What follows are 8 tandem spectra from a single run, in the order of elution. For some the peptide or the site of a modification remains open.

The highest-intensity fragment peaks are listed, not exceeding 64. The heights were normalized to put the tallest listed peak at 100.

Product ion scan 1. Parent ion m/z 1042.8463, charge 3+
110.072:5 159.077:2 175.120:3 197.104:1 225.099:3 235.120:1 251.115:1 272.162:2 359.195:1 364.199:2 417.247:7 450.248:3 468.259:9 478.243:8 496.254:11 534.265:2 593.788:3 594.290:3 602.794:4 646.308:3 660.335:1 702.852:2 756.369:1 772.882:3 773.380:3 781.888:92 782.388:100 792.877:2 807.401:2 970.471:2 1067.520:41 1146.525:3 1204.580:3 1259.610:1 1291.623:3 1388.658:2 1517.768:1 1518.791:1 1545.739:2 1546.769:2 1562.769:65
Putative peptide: [Acetyl]-C[Carbamidomethyl]LTFNPAKRISAYSALSHPYFQDLER (confidence 90%)
Order not shown by the fragments: C1-Y13, S14-A15, Q22-D23, L24-E25
Marked peaks:
110.072 5 H immonium
159.077 2 int. SA
175.120 3 y1
197.104 1 int. SH-CO
225.099 3 int. SH
235.120 1 int. HP
251.115 1 ?
272.162 2 int. ISA
359.195 1 int. SALS
364.199 2 ?
417.247 7 y3
450.248 3 ?
468.259 9 ?
478.243 8 ?
496.254 11 ?
534.265 2 y8^2+
593.788 3 y9-H2O^2+
594.290 3 y9-H2O^2+ iso1
602.794 4 y9^2+
646.308 3 y10^2+
660.335 1 y5
702.852 2 y11^2+
756.369 1 ?
772.882 3 y13-H2O^2+
773.380 3 y13-NH3^2+
781.888 92 y13^2+
782.388 100 y13^2+ iso1
792.877 2 ?
807.401 2 y6
970.471 2 y7
1067.520 41 y8
1146.525 3 ?
1204.580 3 y9
1259.610 1 ?
1291.623 3 y10
1388.658 2 ?
1517.768 1 ?
1518.791 1 ?
1545.739 2 y13-NH3
1546.769 2 ?
1562.769 65 y13

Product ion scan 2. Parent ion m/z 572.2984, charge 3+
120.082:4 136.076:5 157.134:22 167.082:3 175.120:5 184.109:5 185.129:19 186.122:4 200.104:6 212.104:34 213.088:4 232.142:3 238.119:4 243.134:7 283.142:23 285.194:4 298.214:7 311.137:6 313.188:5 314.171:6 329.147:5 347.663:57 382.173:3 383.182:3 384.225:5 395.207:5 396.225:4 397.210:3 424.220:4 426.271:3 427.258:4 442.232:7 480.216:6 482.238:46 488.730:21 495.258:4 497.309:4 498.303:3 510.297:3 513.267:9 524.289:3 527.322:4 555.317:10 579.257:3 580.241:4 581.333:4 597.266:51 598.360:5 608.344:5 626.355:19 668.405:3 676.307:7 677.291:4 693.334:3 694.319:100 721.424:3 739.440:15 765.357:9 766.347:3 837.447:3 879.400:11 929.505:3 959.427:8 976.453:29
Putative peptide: ALLEAGALPNAPN[Deamidated]SYGR (confidence 99%)
Order not shown by the fragments: A1-L2, A5-G6
Marked peaks:
120.082 4 ?
136.076 5 Y immonium
157.134 22 a2
167.082 3 ?
175.120 5 y1
184.109 5 int. PN-CO
185.129 19 b2
186.122 4 ?
200.104 6 int. AGA
212.104 34 int. PN
213.088 4 int. PN[Deamidated]
232.142 3 y2
238.119 4 ?
243.134 7 int. LE
283.142 23 int. PNA
285.194 4 ?
298.214 7 b3
311.137 6 ?
313.188 5 int. AGAL
314.171 6 int. LEA
329.147 5 int. EAGA
347.663 57 y6^2+
382.173 3 ?
383.182 3 y7^2+
384.225 5 ?
395.207 5 y3
396.225 4 int. ALPN
397.210 3 ?
424.220 4 ?
426.271 3 ?
427.258 4 b4
442.232 7 ?
480.216 6 y9-NH3^2+
482.238 46 y4
488.730 21 y9^2+
495.258 4 ?
497.309 4 ?
498.303 3 ?
510.297 3 ?
513.267 9 ?
524.289 3 ?
527.322 4 a6
555.317 10 b6
579.257 3 y5-H2O
580.241 4 y5-NH3
581.333 4 ?
597.266 51 y5
598.360 5 a7
608.344 5 b7-H2O
626.355 19 b7
668.405 3 ?
676.307 7 y6-H2O
677.291 4 y6-NH3
693.334 3 ?
694.319 100 y6
721.424 3 b8-H2O
739.440 15 b8
765.357 9 y7
766.347 3 ?
837.447 3 ?
879.400 11 y8
929.505 3 ?
959.427 8 y9-NH3
976.453 29 y9

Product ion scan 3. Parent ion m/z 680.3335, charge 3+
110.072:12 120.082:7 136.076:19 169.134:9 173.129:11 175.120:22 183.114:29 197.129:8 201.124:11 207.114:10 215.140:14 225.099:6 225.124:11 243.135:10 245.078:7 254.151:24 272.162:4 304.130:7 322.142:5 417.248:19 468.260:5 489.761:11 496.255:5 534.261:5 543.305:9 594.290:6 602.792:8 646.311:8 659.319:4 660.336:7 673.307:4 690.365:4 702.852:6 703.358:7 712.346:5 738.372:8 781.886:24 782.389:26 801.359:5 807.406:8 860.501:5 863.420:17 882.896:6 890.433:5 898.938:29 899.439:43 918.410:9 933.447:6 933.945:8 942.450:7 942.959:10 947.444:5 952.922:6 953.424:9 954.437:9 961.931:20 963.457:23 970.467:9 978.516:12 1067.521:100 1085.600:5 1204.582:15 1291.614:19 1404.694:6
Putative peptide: [Acetyl]-ISAYSALSHPYFQDLER (confidence 99%)
Order not shown by the fragments: Q13-D14, L15-E16
Marked peaks:
110.072 12 H immonium
120.082 7 F immonium
136.076 19 Y immonium
169.134 9 ?
173.129 11 int. LS-CO
175.120 22 y1
183.114 29 int. LS-H2O
197.129 8 ?
201.124 11 int. LS
207.114 10 ?
215.140 14 a2
225.099 6 int. SH
225.124 11 b2-H2O
243.135 10 b2
245.078 7 ?
254.151 24 int. SAL-H2O
272.162 4 int. SAL
304.130 7 int. SAY-H2O
322.142 5 int. SAY
417.248 19 y3
468.260 5 ?
489.761 11 ?
496.255 5 ?
534.261 5 y8^2+
543.305 9 ?
594.290 6 ?
602.792 8 y9^2+
646.311 8 y10^2+
659.319 4 ?
660.336 7 y5
673.307 4 ?
690.365 4 ?
702.852 6 y11^2+
703.358 7 y11^2+ iso1
712.346 5 ?
738.372 8 y12^2+
781.886 24 y13^2+
782.389 26 y13^2+ iso1
801.359 5 ?
807.406 8 y6
860.501 5 ?
863.420 17 y14^2+
882.896 6 ?
890.433 5 y15-NH3^2+
898.938 29 y15^2+
899.439 43 y15^2+ iso1
918.410 9 ?
933.447 6 y16-H2O^2+
933.945 8 y16-NH3^2+
942.450 7 y16^2+
942.959 10 y16^2+ iso1
947.444 5 ?
952.922 6 ?
953.424 9 ?
954.437 9 ?
961.931 20 ?
963.457 23 ?
970.467 9 y7
978.516 12 ?
1067.521 100 y8
1085.600 5 ?
1204.582 15 y9
1291.614 19 y10
1404.694 6 y11

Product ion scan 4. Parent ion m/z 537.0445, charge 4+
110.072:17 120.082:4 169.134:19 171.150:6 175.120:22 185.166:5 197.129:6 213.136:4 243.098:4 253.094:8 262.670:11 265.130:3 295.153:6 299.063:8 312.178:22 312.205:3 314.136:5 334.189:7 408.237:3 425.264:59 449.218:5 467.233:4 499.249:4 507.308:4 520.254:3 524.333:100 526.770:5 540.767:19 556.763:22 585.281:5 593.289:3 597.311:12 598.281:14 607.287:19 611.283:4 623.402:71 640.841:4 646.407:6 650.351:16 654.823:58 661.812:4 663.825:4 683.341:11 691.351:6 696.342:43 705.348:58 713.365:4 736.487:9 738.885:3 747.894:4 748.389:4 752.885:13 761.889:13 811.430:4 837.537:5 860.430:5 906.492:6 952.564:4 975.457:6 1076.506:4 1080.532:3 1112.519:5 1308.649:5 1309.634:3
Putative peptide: PVHDAAREGFLDTLVVLHR (confidence 99%)
Order not shown by the fragments: P1-V2, A6-G9
Marked peaks:
110.072 17 H immonium
120.082 4 F immonium
169.134 19 a2
171.150 6 ?
175.120 22 y1
185.166 5 ?
197.129 6 b2
213.136 4 y3^2+
243.098 4 ?
253.094 8 int. HD
262.670 11 y4^2+
265.130 3 ?
295.153 6 y2-NH3
299.063 8 ?
312.178 22 y2
312.205 3 y5^2+
314.136 5 ?
334.189 7 b3
408.237 3 y3-NH3
425.264 59 y3
449.218 5 b4
467.233 4 b9^2+
499.249 4 ?
507.308 4 y4-NH3
520.254 3 b5
524.333 100 y4
526.770 5 ?
540.767 19 b10^2+
556.763 22 ?
585.281 5 ?
593.289 3 ?
597.311 12 b11^2+
598.281 14 ?
607.287 19 ?
611.283 4 ?
623.402 71 y5
640.841 4 ?
646.407 6 ?
650.351 16 y17^3+
654.823 58 b12^2+
661.812 4 ?
663.825 4 ?
683.341 11 ?
691.351 6 ?
696.342 43 b13-H2O^2+
705.348 58 b13^2+
713.365 4 ?
736.487 9 y6
738.885 3 ?
747.894 4 ?
748.389 4 ?
752.885 13 b14-H2O^2+
761.889 13 b14^2+
811.430 4 b15^2+
837.537 5 y7
860.430 5 ?
906.492 6 y16^2+
952.564 4 y8
975.457 6 ?
1076.506 4 ?
1080.532 3 b10
1112.519 5 ?
1308.649 5 b12
1309.634 3 ?

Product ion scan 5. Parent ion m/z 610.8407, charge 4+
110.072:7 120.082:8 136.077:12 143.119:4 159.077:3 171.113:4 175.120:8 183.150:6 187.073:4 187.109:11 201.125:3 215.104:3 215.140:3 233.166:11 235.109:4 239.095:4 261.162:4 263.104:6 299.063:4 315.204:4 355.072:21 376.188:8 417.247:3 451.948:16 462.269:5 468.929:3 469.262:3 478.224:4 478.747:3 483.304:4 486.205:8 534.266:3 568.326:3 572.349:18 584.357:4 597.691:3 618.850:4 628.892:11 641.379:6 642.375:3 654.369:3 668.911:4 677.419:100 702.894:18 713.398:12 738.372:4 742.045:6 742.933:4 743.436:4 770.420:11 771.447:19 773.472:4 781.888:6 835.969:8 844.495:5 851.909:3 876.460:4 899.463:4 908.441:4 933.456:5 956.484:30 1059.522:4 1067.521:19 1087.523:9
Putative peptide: VRVQTGEEGMPLSTIREVAVLR (confidence 90%)
Order not shown by the fragments: V1-Q4, S13-L21
Marked peaks:
110.072 7 ?
120.082 8 b2-NH3^2+
136.077 12 ?
143.119 4 int. VA-CO
159.077 3 int. TG
171.113 4 int. VA
175.120 8 y1
183.150 6 ?
187.073 4 int. GE
187.109 11 ?
201.125 3 int. LS
215.104 3 ?
215.140 3 int. TI
233.166 11 ?
235.109 4 ?
239.095 4 ?
261.162 4 ?
263.104 6 ?
299.063 4 ?
315.204 4 ?
355.072 21 ?
376.188 8 ?
417.247 3 ?
451.948 16 y12^3+
462.269 5 ?
468.929 3 ?
469.262 3 ?
478.224 4 ?
478.747 3 b9^2+
483.304 4 b4
486.205 8 ?
534.266 3 ?
568.326 3 ?
572.349 18 y10^2+
584.357 4 b5
597.691 3 ?
618.850 4 ?
628.892 11 y11^2+
641.379 6 b6
642.375 3 ?
654.369 3 ?
668.911 4 y12-NH3^2+
677.419 100 y12^2+
702.894 18 ?
713.398 12 ?
738.372 4 ?
742.045 6 ?
742.933 4 y13^2+
743.436 4 y13^2+ iso1
770.420 11 b7
771.447 19 y14^2+
773.472 4 ?
781.888 6 ?
835.969 8 y15^2+
844.495 5 ?
851.909 3 ?
876.460 4 ?
899.463 4 b8
908.441 4 ?
933.456 5 ?
956.484 30 b9
1059.522 4 ?
1067.521 19 ?
1087.523 9 b10

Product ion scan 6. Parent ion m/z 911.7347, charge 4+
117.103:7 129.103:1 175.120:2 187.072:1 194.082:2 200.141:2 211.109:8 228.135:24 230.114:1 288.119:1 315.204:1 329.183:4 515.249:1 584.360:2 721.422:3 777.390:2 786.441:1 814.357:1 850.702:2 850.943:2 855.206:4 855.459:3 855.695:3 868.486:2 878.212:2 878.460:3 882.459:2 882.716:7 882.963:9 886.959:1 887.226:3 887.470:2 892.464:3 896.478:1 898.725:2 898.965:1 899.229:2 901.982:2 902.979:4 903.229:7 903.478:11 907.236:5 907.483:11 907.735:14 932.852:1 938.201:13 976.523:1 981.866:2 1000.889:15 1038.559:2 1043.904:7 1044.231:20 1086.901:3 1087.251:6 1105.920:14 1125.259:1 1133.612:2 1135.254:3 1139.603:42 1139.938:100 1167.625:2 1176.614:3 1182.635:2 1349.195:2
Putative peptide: VQTGEEGMPLSTIREVAVLRHLETFEHPNVVR (confidence 90%)
Order not shown by the fragments: V1-Q2, P9-E26, P28-V31
Marked peaks:
117.103 7 ?
129.103 1 ?
175.120 2 y1
187.072 1 ?
194.082 2 ?
200.141 2 a2
211.109 8 b2-NH3
228.135 24 b2
230.114 1 ?
288.119 1 int. TGE
315.204 1 ?
329.183 4 b3
515.249 1 b5
584.360 2 y5
721.422 3 y6
777.390 2 ?
786.441 1 ?
814.357 1 b8-H2O
850.702 2 ?
850.943 2 ?
855.206 4 ?
855.459 3 ?
855.695 3 ?
868.486 2 ?
878.212 2 ?
878.460 3 ?
882.459 2 ?
882.716 7 ?
882.963 9 ?
886.959 1 ?
887.226 3 ?
887.470 2 ?
892.464 3 ?
896.478 1 ?
898.725 2 ?
898.965 1 ?
899.229 2 ?
901.982 2 ?
902.979 4 ?
903.229 7 ?
903.478 11 ?
907.236 5 precursor-H2O^4+
907.483 11 precursor-NH3^4+
907.735 14 precursor-NH3^4+ iso1
932.852 1 ?
938.201 13 y24^3+
976.523 1 ?
981.866 2 y25^3+
1000.889 15 y26^3+
1038.559 2 ?
1043.904 7 y27^3+
1044.231 20 y27^3+ iso1
1086.901 3 y28^3+
1087.251 6 ?
1105.920 14 y29^3+
1125.259 1 ?
1133.612 2 ?
1135.254 3 ?
1139.603 42 y30^3+
1139.938 100 y30^3+ iso1
1167.625 2 ?
1176.614 3 ?
1182.635 2 ?
1349.195 2 ?

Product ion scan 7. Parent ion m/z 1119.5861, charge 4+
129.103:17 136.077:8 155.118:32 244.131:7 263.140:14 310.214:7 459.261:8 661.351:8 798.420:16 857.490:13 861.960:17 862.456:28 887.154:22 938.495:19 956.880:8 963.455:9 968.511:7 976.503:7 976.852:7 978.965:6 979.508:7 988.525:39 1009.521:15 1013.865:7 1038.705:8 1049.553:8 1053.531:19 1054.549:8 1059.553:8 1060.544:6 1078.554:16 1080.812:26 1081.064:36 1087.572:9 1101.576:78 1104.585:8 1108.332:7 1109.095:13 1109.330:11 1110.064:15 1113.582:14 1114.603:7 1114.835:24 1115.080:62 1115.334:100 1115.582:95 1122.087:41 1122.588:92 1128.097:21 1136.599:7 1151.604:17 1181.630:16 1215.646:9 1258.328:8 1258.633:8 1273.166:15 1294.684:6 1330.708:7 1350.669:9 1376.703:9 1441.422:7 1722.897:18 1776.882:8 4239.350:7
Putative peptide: [Carbamyl]-LTLVFEHVDQDLTTYLDKVPEPGVPTETIKDMMFQLLR (confidence 60%) / other (confidence 40%)
Marked peaks:
129.103 17 a1
136.077 8 Y immonium
155.118 32 ?
244.131 7 ?
263.140 14 ?
310.214 7 ?
459.261 8 ?
661.351 8 ?
798.420 16 ?
857.490 13 ?
861.960 17 y14^2+
862.456 28 y14^2+ iso1
887.154 22 ?
938.495 19 y7
956.880 8 ?
963.455 9 ?
968.511 7 ?
976.503 7 ?
976.852 7 ?
978.965 6 ?
979.508 7 y17-H2O^2+
988.525 39 y17^2+
1009.521 15 ?
1013.865 7 ?
1038.705 8 ?
1049.553 8 ?
1053.531 19 y8
1054.549 8 ?
1059.553 8 ?
1060.544 6 ?
1078.554 16 ?
1080.812 26 ?
1081.064 36 ?
1087.572 9 ?
1101.576 78 y19^2+
1104.585 8 ?
1108.332 7 ?
1109.095 13 ?
1109.330 11 ?
1110.064 15 ?
1113.582 14 ?
1114.603 7 ?
1114.835 24 ?
1115.080 62 precursor-H2O^4+
1115.334 100 precursor-NH3^4+
1115.582 95 precursor-NH3^4+ iso1
1122.087 41 ?
1122.588 92 ?
1128.097 21 ?
1136.599 7 ?
1151.604 17 ?
1181.630 16 y9
1215.646 9 ?
1258.328 8 ?
1258.633 8 ?
1273.166 15 ?
1294.684 6 y10
1330.708 7 ?
1350.669 9 ?
1376.703 9 ?
1441.422 7 ?
1722.897 18 y14
1776.882 8 ?
4239.350 7 ?

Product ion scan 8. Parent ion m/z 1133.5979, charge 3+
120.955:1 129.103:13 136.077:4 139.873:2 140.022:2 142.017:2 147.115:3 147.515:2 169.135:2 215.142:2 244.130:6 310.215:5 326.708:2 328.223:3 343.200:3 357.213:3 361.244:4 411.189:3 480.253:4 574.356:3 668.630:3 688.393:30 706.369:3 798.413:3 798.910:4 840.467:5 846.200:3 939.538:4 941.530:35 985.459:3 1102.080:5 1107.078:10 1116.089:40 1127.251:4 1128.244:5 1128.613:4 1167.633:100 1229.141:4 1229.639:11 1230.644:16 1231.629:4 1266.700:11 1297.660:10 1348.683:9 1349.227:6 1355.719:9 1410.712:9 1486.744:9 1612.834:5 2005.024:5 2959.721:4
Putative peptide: LTLVFEHVDQDLTTYLDKVPEPGVPTETIK via the M+1 peak (confidence 85%) / other (confidence 15%)
Order not shown by the fragments: L1-T2, V4-F5, E6-H7, D9-D11, Y15-K18, P20-E21, P22-V24, P25-E27, T28-I29
Marked peaks:
120.955 1 ?
129.103 13 y1-H2O
136.077 4 Y immonium
139.873 2 ?
140.022 2 ?
142.017 2 ?
147.115 3 y1
147.515 2 ?
169.135 2 ?
215.142 2 b2
244.130 6 int. DK
310.215 5 b3-H2O
326.708 2 ?
328.223 3 b3
343.200 3 int. DKV
357.213 3 int. LDK
361.244 4 y3
411.189 3 ?
480.253 4 ?
574.356 3 b5
668.630 3 ?
688.393 30 y6
706.369 3 ?
798.413 3 b14-NH3^2+
798.910 4 b14-NH3^2+ iso1
840.467 5 b7
846.200 3 ?
939.538 4 b8
941.530 35 y9
985.459 3 ?
1102.080 5 ?
1107.078 10 b19-H2O^2+
1116.089 40 b19^2+
1127.251 4 precursor-H2O^3+
1128.244 5 ?
1128.613 4 ?
1167.633 100 y11
1229.141 4 b21^2+
1229.639 11 b21^2+ iso1
1230.644 16 ?
1231.629 4 ?
1266.700 11 y12
1297.660 10 b11
1348.683 9 ?
1349.227 6 ?
1355.719 9 b24^2+
1410.712 9 b12
1486.744 9 ?
1612.834 5 b14
2005.024 5 ?
2959.721 4 ?

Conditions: Derived from Homo sapiens. The sample was digested using trypsin. Fragmentation was done with HCD.